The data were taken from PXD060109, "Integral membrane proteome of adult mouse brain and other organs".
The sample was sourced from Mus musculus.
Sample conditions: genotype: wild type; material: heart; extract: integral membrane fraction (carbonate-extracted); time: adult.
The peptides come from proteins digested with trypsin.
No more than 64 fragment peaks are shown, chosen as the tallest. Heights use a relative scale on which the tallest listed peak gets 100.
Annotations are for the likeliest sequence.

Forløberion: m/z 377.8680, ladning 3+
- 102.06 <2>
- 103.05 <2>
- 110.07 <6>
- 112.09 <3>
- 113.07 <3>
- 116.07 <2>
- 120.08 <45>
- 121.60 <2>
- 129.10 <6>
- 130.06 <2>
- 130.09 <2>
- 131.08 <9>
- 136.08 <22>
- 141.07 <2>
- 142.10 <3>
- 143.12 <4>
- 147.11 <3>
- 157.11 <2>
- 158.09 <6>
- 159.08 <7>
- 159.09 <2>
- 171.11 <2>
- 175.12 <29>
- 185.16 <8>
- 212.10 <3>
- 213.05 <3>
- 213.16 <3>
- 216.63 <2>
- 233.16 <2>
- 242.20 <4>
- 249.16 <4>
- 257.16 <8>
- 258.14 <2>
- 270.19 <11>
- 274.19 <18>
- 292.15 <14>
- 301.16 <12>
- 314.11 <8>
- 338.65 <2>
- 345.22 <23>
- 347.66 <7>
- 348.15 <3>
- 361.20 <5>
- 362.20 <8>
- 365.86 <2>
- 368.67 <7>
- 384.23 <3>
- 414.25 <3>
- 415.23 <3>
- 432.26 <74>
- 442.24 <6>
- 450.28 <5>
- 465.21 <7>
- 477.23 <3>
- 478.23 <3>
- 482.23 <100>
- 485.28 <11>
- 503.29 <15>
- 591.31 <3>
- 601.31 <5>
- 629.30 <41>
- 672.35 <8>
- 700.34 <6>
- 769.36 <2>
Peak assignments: 175.12 y1; 274.19 y2; 345.22 y3; 432.26 y4; 216.63 y4^2; 503.29 y5; 270.19 b2; 482.23 b4; 629.30 b5; 700.34 b6; 157.11 y1-H2O; 158.09 y1-NH3; 257.16 y2-NH3; 414.25 y4-H2O; 415.23 y4-NH3; 485.28 y5-H2O; 465.21 b4-NH3; 769.36 b7-H2O; 242.20 a2; 601.31 a5; 672.35 a6; 131.08 int. AS-CO; 141.07 int. AS-H2O; 143.12 int. AV-CO; 159.08 int. AS; 171.11 int. AV; 213.05 int. N[Ammonia-loss]D; 258.14 int. SAV; 112.09 Imm-R-NH3; 120.08 Imm-F
Best candidate: RLN[Ammonia-loss]DFASAVR
Confidence in the match: 60%
Measured neutral mass: 1130.582 Da